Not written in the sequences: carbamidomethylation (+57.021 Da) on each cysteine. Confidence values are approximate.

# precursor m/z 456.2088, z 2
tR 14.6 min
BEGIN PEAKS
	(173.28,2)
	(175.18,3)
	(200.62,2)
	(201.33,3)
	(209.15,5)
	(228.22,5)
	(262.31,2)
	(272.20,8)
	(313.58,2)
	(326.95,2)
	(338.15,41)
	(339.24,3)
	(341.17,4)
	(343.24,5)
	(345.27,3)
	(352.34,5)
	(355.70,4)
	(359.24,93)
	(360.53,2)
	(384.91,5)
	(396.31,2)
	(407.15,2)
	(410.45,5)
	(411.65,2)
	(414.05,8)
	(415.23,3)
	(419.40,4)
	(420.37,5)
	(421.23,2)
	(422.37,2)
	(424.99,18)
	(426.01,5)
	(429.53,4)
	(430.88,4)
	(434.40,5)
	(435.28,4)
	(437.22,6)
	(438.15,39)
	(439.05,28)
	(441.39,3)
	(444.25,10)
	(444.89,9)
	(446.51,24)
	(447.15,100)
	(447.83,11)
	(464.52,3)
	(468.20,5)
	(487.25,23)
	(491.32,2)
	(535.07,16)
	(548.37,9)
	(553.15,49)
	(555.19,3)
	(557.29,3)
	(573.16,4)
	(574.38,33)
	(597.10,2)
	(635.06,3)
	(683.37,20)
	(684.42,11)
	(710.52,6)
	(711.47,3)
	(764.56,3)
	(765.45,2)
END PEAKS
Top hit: (-17.03)-QPESQPDK
Posterior probability: 0.99
Modifications: cyclisation to pyroglutamate on the N-terminus
Share of listed intensity explained: 56%
Bond coverage: 4 of 7
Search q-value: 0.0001
Annotation:
BEGIN PEAKS
	(173.28,2) ?
	(175.18,3) ?
	(200.62,2) ?
	(201.33,3) ?
	(209.15,5) b2
	(228.22,5) ?
	(262.31,2) ?
	(272.20,8) ?
	(313.58,2) ?
	(326.95,2) ?
	(338.15,41) b3
	(339.24,3) ?
	(341.17,4) y3-H2O
	(343.24,5) ?
	(345.27,3) ?
	(352.34,5) ?
	(355.70,4) ?
	(359.24,93) y3
	(360.53,2) ?
	(384.91,5) ?
	(396.31,2) ?
	(407.15,2) b4-H2O
	(410.45,5) ?
	(411.65,2) ?
	(414.05,8) ?
	(415.23,3) ?
	(419.40,4) ?
	(420.37,5) ?
	(421.23,2) ?
	(422.37,2) ?
	(424.99,18) b4
	(426.01,5) b4 M+1
	(429.53,4) ?
	(430.88,4) ?
	(434.40,5) ?
	(435.28,4) ?
	(437.22,6) ?
	(438.15,39) ?
	(439.05,28) ?
	(441.39,3) ?
	(444.25,10) ?
	(444.89,9) ?
	(446.51,24) ?
	(447.15,100) p-H2O²⁺
	(447.83,11) ?
	(464.52,3) ?
	(468.20,5) ?
	(487.25,23) y4
	(491.32,2) ?
	(535.07,16) b5-H2O
	(548.37,9) ?
	(553.15,49) b5
	(555.19,3) ?
	(557.29,3) y5-NH3
	(573.16,4) ?
	(574.38,33) y5
	(597.10,2) ?
	(635.06,3) ?
	(683.37,20) ?
	(684.42,11) ?
	(710.52,6) ?
	(711.47,3) ?
	(764.56,3) ?
	(765.45,2) ?
END PEAKS

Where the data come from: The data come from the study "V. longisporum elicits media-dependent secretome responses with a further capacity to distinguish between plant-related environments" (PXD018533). Sample organism: Verticillium longisporum. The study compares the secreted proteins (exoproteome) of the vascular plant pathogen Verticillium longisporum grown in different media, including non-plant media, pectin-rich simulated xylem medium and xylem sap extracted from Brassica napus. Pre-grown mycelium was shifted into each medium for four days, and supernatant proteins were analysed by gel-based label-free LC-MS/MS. The proteins had been digested by trypsin. Data were collected with CID fragmentation on LTQ Orbitrap Velos. Fragment tolerance: 0.5 m/z.